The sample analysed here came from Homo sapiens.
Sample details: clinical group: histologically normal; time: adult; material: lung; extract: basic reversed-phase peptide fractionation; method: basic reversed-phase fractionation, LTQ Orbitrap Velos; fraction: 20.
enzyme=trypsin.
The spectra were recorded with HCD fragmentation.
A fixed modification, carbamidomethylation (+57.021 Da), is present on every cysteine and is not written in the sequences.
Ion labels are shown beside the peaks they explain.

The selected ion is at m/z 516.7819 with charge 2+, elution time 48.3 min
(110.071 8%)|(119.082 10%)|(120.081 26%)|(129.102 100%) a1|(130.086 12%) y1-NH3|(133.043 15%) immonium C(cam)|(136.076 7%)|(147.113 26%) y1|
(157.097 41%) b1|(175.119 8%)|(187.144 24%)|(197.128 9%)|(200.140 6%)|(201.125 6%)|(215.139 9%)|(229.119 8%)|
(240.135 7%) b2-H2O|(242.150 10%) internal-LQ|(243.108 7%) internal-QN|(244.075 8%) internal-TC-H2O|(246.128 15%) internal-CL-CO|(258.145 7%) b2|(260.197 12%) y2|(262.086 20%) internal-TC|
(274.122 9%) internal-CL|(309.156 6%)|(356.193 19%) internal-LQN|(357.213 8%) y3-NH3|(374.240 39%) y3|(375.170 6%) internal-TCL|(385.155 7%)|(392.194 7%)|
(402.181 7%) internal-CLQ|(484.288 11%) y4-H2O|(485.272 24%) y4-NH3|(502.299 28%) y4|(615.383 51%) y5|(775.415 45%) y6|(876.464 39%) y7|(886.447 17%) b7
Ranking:
- [Carbamyl]-LTCLQNLK | secure
Elemental formula: C43H77N13O14S; Calculated monoisotopic mass: 1031.5434 Da; Mass error: +5.7 ppm; Explained intensity: 81%; Bonds covered: 7 of 7; Protein's organism: Homo sapiens; Precursor neutral mass: 1031.549 Da